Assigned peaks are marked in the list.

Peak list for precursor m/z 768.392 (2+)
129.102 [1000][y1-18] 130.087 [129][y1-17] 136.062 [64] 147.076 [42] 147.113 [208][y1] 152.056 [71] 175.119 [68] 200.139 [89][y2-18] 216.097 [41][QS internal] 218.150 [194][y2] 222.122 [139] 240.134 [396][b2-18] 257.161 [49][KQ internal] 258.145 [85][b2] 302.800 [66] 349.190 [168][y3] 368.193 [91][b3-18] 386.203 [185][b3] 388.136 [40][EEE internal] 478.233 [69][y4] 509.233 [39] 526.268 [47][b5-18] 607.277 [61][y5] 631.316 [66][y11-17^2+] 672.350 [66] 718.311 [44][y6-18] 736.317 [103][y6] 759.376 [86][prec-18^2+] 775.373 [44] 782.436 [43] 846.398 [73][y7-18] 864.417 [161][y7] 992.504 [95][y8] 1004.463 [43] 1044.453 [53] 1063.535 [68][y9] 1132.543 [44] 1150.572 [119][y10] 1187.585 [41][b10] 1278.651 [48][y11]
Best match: EKQSAKKEEEMAK (confidence 99%)
Elemental formula: C63H110N18O24S | Bond coverage: 11 of 12 | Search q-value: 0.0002 | Order taken from the database: E1-K2

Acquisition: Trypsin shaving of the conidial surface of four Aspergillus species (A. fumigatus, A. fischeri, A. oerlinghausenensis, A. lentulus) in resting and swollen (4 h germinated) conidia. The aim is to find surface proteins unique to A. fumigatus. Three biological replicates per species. Sample details: material: conidial surface peptides (trypsin shaving); medium: potato dextrose agar. The sample was digested using trypsin. Tandem mass spectra were obtained on Q Exactive HF.